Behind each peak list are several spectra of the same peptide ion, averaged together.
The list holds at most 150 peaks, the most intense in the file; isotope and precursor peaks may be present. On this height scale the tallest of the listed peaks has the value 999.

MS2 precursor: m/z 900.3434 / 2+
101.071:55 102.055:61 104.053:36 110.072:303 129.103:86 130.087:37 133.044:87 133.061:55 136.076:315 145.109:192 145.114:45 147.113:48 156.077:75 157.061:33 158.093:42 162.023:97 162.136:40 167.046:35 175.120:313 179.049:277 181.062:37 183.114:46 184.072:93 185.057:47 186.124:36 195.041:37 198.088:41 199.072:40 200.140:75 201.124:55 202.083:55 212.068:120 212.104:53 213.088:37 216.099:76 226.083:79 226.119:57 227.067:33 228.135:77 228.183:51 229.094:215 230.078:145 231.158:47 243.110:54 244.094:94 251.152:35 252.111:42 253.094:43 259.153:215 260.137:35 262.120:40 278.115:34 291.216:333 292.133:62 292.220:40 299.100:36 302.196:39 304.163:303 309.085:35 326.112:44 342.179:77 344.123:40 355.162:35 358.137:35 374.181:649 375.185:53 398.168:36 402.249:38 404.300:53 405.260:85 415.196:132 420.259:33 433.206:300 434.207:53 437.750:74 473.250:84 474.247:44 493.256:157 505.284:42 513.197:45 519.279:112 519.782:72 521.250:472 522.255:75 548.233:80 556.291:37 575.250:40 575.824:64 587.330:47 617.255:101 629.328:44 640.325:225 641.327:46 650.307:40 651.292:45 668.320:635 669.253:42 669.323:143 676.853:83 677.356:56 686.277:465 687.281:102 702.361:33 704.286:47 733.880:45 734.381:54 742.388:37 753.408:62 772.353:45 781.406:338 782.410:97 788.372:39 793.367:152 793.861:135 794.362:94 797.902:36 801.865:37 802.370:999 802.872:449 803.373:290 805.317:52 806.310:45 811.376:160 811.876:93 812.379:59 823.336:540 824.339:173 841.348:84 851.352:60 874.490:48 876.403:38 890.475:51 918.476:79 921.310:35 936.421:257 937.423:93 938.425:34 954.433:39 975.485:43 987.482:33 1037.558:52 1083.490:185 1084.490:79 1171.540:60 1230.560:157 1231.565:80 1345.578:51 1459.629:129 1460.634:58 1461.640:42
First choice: (+144.10)-NDFFLHS(+79.97)S(+79.97)DEER
Confidence: very high
Modifications: an iTRAQ 4-plex tag on the N-terminus, phosphorylation on S7 and phosphorylation on S8
Calculated monoisotopic mass: 1798.6723 Da
Ion assignments: y1 (175.120); y2 (304.163); y3 (433.206); y4 (548.233); b1 (259.153); b2 (374.181); b3 (521.250); b4 (668.320); b5 (781.406); y1-NH3 (158.093); y3-H2O (415.196); y5-H3PO4 (617.255); y7-H3PO4 (921.310); b4-H2O (650.307); b4-NH3 (651.292); b7-H3PO4 (987.482); a1 (231.158); a3 (493.256); a4 (640.325); a5 (753.408); precursor-H3PO4++ (851.352); imm(E) (102.055); imm(H) (110.072); intact tag (145.109); b2 M+1 (375.185); y3 M+1 (434.207); b3 M+1 (522.255); a4 M+1 (641.327); b4 M+1 (669.323); b5 M+1 (782.410)

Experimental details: The sample was obtained from Plasmodium falciparum. The method of fragmentation was HCD.